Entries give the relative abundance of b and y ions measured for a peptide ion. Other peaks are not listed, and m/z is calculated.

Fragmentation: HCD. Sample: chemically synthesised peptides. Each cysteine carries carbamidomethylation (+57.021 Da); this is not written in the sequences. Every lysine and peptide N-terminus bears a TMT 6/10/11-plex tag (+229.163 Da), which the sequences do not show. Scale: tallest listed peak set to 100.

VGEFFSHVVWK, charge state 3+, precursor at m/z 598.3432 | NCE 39
* 329.24 | 5 (b1)
* 376.28 | 49 (y1)
* 386.26 | 3 (b2)
* 449.28 | 4 (y5^2)
* 515.30 | 23 (b3)
* 517.27 | 48 (b7^2)
* 562.36 | 93 (y2)
* 566.80 | 13 (b8^2)
* 616.34 | 4 (b9^2)
* 661.42 | 100 (y3)
* 760.49 | 29 (y4)
* 809.44 | 30 (b5)
* 896.47 | 62 (b6)
* 984.58 | 1 (y6)
* 1033.53 | 3 (b7)

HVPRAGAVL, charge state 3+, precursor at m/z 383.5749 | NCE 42
* 132.10 | 78 (y1)
* 184.12 | 6 (b1^2)
* 231.17 | 9 (y2)
* 233.65 | 3 (b2^2)
* 282.18 | 1 (b3^2)
* 360.23 | 35 (b4^2)
* 367.23 | 100 (b1)
* 395.75 | 9 (b5^2)
* 424.26 | 52 (b6^2)
* 459.78 | 12 (b7^2)
* 466.30 | 83 (b2)
* 683.42 | 5 (y7)
* 847.51 | 3 (b6)
* 918.55 | 1 (b7)

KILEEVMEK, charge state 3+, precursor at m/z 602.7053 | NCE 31
* 471.82 | 33 (b4^2)
* 536.34 | 100 (b5^2)
* 585.88 | 67 (b6^2)
* 636.36 | 67 (y3)

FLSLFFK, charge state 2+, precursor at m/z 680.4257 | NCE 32
* 376.28 | 53 (y1)
* 377.24 | 100 (b1)
* 490.32 | 71 (b2)
* 523.34 | 65 (y2)
* 577.35 | 57 (b3)
* 670.41 | 78 (y3)
* 690.44 | 56 (b4)
* 783.50 | 37 (y4)
* 837.51 | 53 (b5)
* 870.53 | 86 (y5)
* 983.61 | 71 (y6)

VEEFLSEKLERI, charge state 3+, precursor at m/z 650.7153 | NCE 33
* 132.10 | 6 (y1)
* 288.20 | 49 (y2)
* 329.24 | 26 (b1)
* 444.30 | 40 (y5^2)
* 458.28 | 23 (b2)
* 552.33 | 22 (y7^2)
* 587.32 | 50 (b3)
* 608.88 | 58 (y8^2)
* 682.41 | 58 (y9^2)
* 710.91 | 50 (b8^2)
* 734.39 | 46 (b4)
* 746.93 | 38 (y10^2)
* 767.45 | 26 (b9^2)
* 811.45 | 56 (y11^2)
* 831.97 | 100 (b10^2)
* 847.48 | 16 (b5)
* 1063.55 | 13 (b7)

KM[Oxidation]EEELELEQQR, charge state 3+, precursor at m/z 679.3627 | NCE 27
* 175.12 | 40 (y1)
* 294.22 | 13 (b1^2)
* 303.18 | 7 (y2)
* 431.24 | 53 (y3)
* 432.26 | 33 (b3^2)
* 496.78 | 27 (b4^2)
* 560.28 | 13 (y4)
* 561.30 | 47 (b5^2)
* 617.84 | 47 (b6^2)
* 682.36 | 100 (b7^2)
* 738.90 | 47 (b8^2)
* 802.41 | 13 (y6)
* 803.43 | 67 (b9^2)
* 867.46 | 20 (b10^2)
* 915.49 | 20 (y7)
* 931.48 | 20 (b11^2)
* 1044.53 | 7 (y8)
* 1173.57 | 7 (y9)

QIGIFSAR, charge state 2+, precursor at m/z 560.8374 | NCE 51
* 175.12 | 74 (y1)
* 246.16 | 11 (y2)
* 333.19 | 7 (y3)
* 358.23 | 95 (b1)
* 471.31 | 29 (b2)
* 480.26 | 6 (y4)
* 528.33 | 100 (b3)
* 593.34 | 2 (y5)
* 641.42 | 22 (b4)
* 650.36 | 7 (y6)
* 763.45 | 4 (y7)
* 788.49 | 2 (b5)

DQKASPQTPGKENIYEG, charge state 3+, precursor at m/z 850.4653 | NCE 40
* 345.20 | 77 (b1)
* 368.15 | 3 (y3)
* 415.76 | 35 (b3^2)
* 451.28 | 45 (b4^2)
* 473.26 | 26 (b2)
* 494.80 | 100 (b5^2)
* 543.32 | 8 (b6^2)
* 607.35 | 79 (b7^2)
* 657.87 | 23 (b8^2)
* 706.40 | 4 (b9^2)
* 830.51 | 25 (b3)
* 901.55 | 19 (b4)
* 988.58 | 25 (b5)
* 1035.08 | 6 (b13^2)
* 1081.57 | 13 (y7)
* 1138.59 | 6 (y8)
* 1213.69 | 10 (b7)
* 1235.65 | 22 (y9)
* 1314.74 | 5 (b8)

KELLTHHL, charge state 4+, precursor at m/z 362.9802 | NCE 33
* 132.10 | 4 (y1)
* 254.14 | 2 (y4^2)
* 269.16 | 30 (y2)
* 294.22 | 16 (b1^2)
* 358.74 | 100 (b2^2)
* 406.22 | 7 (y3)
* 415.28 | 44 (b3^2)
* 471.82 | 7 (b4^2)
* 507.27 | 7 (y4)
* 522.35 | 5 (b5^2)
* 590.88 | 2 (b6^2)
* 716.47 | 1 (b2)

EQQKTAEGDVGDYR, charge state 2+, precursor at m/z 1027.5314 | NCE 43
* 175.12 | 20 (y1)
* 338.18 | 100 (y2)
* 359.21 | 11 (b1)
* 453.21 | 2 (y3)
* 487.27 | 7 (b2)
* 510.23 | 1 (y4)
* 609.30 | 21 (y5)
* 615.33 | 6 (b3)
* 665.87 | 1 (b8^2)
* 723.39 | 6 (b9^2)
* 724.33 | 1 (y6)
* 781.35 | 5 (y7)
* 858.94 | 2 (b12^2)
* 972.59 | 3 (b4)
* 981.43 | 2 (y9)
* 1073.64 | 2 (b5)
* 1082.47 | 1 (y10)
* 1445.76 | 1 (b9)

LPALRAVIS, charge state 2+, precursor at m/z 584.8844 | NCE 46
* 106.05 | 1 (y1)
* 219.13 | 6 (y2)
* 343.25 | 88 (b1)
* 390.77 | 42 (b5^2)
* 426.29 | 9 (b6^2)
* 440.31 | 11 (b2)
* 475.82 | 5 (b7^2)
* 511.34 | 100 (b3)
* 545.34 | 8 (y5)
* 624.43 | 38 (b4)
* 658.42 | 6 (y6)
* 729.46 | 6 (y7)
* 780.53 | 2 (b5)
* 826.51 | 69 (y8)
* 950.63 | 3 (b7)